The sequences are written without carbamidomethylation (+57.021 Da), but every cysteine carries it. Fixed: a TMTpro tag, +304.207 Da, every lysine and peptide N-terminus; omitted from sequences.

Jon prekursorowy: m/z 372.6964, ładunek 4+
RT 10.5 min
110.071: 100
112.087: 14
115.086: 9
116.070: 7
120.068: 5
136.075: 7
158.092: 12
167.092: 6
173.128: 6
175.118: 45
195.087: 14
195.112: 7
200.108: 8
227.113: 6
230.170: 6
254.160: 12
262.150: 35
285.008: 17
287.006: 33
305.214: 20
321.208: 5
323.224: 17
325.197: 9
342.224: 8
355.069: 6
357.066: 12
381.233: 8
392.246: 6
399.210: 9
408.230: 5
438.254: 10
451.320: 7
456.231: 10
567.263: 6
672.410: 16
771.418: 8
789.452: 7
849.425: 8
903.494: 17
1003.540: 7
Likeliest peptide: SRPGSNEGHSR 99%
PTMs: only the fixed ones; Monoisotopic mass: 1486.7561 Da; Bonds covered: 7 of 10; Organism: Mus musculus
Peak identities:
110.071: 100 [H immonium]
112.087: 14 [R-NH3 immonium]
115.086: 9 [?]
116.070: 7 [?]
120.068: 5 [?]
136.075: 7 [?]
158.092: 12 [y1-NH3]
167.092: 6 [GH-CO internal]
173.128: 6 [?]
175.118: 45 [y1]
195.087: 14 [GH internal]
195.112: 7 [?]
200.108: 8 [y3²⁺]
227.113: 6 [?]
230.170: 6 [?]
254.160: 12 [RP internal]
262.150: 35 [y2]
285.008: 17 [?]
287.006: 33 [?]
305.214: 20 [whole tag]
321.208: 5 [?]
323.224: 17 [?]
325.197: 9 [?]
342.224: 8 [?]
355.069: 6 [?]
357.066: 12 [?]
381.233: 8 [?]
392.246: 6 [b1]
399.210: 9 [y3]
408.230: 5 [?]
438.254: 10 [?]
451.320: 7 [?]
456.231: 10 [y4]
567.263: 6 [y5-H2O]
672.410: 16 [?]
771.418: 8 [?]
789.452: 7 [b5]
849.425: 8 [?]
903.494: 17 [b6]
1003.540: 7 [?]

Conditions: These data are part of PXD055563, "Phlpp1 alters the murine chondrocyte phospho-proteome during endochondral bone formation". This one is from Mus musculus. Experimental condition: material: chondrocytes; extract: total protein (unenriched); fraction: 03. Protease: trypsin. The experiment used Orbitrap Fusion Lumos as its mass spectrometer.